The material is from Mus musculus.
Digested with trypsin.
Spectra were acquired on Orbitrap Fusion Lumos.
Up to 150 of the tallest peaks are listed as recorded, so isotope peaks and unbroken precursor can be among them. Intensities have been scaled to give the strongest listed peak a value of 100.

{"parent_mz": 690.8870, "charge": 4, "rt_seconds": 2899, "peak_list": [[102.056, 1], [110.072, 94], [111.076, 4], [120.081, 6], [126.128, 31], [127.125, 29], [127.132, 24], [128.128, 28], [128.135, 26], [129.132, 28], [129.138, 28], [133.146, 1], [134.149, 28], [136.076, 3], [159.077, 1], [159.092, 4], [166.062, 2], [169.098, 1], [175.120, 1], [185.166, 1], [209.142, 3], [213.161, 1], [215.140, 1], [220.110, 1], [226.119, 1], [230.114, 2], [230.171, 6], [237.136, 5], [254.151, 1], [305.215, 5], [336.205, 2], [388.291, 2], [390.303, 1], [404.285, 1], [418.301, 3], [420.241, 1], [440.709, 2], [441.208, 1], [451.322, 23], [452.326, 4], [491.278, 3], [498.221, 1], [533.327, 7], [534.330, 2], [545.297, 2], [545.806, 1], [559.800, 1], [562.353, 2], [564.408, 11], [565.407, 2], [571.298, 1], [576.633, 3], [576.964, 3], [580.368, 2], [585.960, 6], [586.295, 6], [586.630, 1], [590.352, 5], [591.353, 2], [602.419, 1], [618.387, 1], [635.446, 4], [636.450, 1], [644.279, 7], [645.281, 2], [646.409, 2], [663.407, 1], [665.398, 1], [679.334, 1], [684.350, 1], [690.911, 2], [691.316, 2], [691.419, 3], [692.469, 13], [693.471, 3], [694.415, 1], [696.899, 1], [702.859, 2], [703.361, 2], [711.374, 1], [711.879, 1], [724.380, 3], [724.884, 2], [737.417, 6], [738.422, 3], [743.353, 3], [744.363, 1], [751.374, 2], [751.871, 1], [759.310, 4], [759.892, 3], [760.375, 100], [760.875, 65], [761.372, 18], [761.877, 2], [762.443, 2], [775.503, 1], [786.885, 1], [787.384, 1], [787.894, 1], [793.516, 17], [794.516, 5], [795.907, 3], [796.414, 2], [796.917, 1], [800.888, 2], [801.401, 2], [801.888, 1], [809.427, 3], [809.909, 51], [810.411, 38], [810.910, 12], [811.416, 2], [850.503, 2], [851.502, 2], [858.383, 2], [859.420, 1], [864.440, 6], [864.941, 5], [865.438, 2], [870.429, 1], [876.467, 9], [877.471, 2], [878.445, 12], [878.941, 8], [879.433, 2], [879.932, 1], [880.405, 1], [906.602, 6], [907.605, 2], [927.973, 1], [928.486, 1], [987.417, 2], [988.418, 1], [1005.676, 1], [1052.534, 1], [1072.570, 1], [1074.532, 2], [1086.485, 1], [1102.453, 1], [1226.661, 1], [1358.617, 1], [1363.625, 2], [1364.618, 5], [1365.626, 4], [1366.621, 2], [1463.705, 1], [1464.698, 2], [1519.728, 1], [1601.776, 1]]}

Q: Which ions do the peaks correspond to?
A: y1 (451.32), y2 (564.41), y3 (635.45), y5 (793.52), y6 (906.60), y7 (1005.68), b1 (418.30), b2 (533.33), b3 (646.41), b5 (876.47), b7 2+ (545.30), b9 2+ (702.86), b10 (1519.73), b10 2+ (760.38), b11 2+ (809.91), b12 2+ (878.45), b12 3+ (585.96), b13 2+ (927.97), y5-H2O (775.50), b7-NH3 (1072.57), b10-H2O 2+ (751.37), b11-NH3 (1601.78), b11-NH3 2+ (801.40), a1 (390.30), int TG (159.08), int VI-CO (185.17), int VH-CO (209.14), int VI (213.16), int IT (215.14), int TGA (230.11), int VH (237.14), int VHV (336.21), Imm-E (102.06), Imm-H (110.07), Imm-W (159.09), intact tag (305.22), reporter ion (126.13), reporter ion (127.13), reporter ion (127.13), reporter ion (128.13), reporter ion (128.14), reporter ion (129.13), reporter ion (129.14), reporter ion (133.15), reporter ion (134.15), Imm-H isotope (111.08), y1 isotope (452.33), b2 isotope (534.33), y2 isotope (565.41), b12 3+ isotope (586.30), b12 3+ 2nd isotope (586.63), y3 isotope (636.45), b9 2+ isotope (703.36), b10-H2O 2+ isotope (751.87), b10 2+ isotope (760.88), b10 2+ 2nd isotope (761.37), b10 2+ 3rd isotope (761.88), y5 isotope (794.52), b11 2+ isotope (810.41), b11 2+ 2nd isotope (810.91), b11 2+ 3rd isotope (811.42), b5 isotope (877.47), b12 2+ isotope (878.94), y6 isotope (907.61)

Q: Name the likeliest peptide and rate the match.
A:
  [+304.2071]-LDLDDGRWEDVHVITGALK[+304.2071]	99%

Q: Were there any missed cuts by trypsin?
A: 1 missed, following R7.

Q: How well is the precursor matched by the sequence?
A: The calculated value is m/z 690.8849, and the resulting error is +3.1 ppm.

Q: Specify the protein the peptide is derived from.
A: Rho GTPase-activating protein 27 (Arhgap27, A2AB59), residues 734 to 752.

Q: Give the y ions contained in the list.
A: y1, y2, y3, y5, y6 and y7.